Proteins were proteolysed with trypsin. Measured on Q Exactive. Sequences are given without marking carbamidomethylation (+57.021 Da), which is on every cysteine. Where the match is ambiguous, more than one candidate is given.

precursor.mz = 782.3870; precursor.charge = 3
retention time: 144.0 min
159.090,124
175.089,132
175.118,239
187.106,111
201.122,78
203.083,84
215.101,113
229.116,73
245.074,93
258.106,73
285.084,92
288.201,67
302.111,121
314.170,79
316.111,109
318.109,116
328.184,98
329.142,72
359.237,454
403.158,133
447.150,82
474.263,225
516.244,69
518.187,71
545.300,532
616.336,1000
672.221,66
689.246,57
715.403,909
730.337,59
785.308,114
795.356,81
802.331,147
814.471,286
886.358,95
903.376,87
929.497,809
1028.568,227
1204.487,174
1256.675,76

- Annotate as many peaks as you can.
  {"y1 +R": 175.118, "y2 +I": 288.201, "y3 +A": 359.237, "y4 +D": 474.263, "y5 +A": 545.300, "y6 +A": 616.336, "y7 +V": 715.403, "y8 +V": 814.471, "y9 +D": 929.497, "y10 +V": 1028.568, "y12 +DL": 1256.675, "b2 +AM": 203.083, "b3 +D": 318.109, "b4 +E": 447.150, "b5 +A": 518.187, "b7 +GN": 689.246, "b8 +L": 802.331, "b9 +T": 903.376, "b11 +WD": 1204.487, "b7-NH3": 672.221, "b8-NH3": 785.308, "b9-NH3": 886.358, "a2": 175.089, "int(VD-CO)": 187.106, "int(DL-CO)": 201.122, "int(VD)": 215.101, "int(DL)": 229.116, "int(DE)": 245.074, "int(EAG)": 258.106, "int(WD)": 302.111, "int(VDV)": 314.170, "int(DEA)": 316.111, "int(DLV)": 328.184, "int(AADA)": 329.142, "int(TWD)": 403.158, "int(LTWD)": 516.244, "imm W": 159.090}

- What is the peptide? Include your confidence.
  AMDEAGNLTWDLVDVVAADAIR, probability 99%

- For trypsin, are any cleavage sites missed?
  No missed sites.

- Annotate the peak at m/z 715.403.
  m/z 715.403 corresponds to y7, i.e. the last 7 residues (VAADAIR), charge 1+.

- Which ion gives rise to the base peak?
  The signal at m/z 616.336 corresponds to y6, namely the last 6 residues (AADAIR), charge 1+.